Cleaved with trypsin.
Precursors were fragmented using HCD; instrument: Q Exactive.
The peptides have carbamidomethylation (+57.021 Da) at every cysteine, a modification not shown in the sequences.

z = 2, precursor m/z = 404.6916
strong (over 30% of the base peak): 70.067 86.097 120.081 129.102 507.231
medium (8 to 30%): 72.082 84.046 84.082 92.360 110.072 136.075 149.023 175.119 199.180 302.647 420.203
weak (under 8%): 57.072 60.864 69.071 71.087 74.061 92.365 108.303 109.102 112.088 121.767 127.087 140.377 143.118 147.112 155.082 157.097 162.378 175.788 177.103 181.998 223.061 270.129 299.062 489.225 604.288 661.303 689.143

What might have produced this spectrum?
  FGPSGMGR | 99%

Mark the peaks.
{"70.07": "P immonium", "112.09": "R-NH3 immonium", "120.08": "F immonium", "127.09": "internal-GP-CO", "155.08": "internal-GP", "175.12": "y1", "177.10": "a2", "302.65": "y6++", "420.20": "y4", "489.23": "y5-H2O", "507.23": "y5", "604.29": "y6", "661.30": "y7"}

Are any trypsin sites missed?
No missed cleavages.

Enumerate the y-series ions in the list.
y1, y4, y5, y6 and y7.

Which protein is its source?
Heterogeneous nuclear ribonucleoprotein M isoform X1 (hnrpm, A0A1S3T3N1), residues 371 to 378; number of other genes with the same peptide: 1.

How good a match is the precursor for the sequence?
Theoretical m/z 404.6922; mass error -1.4 ppm.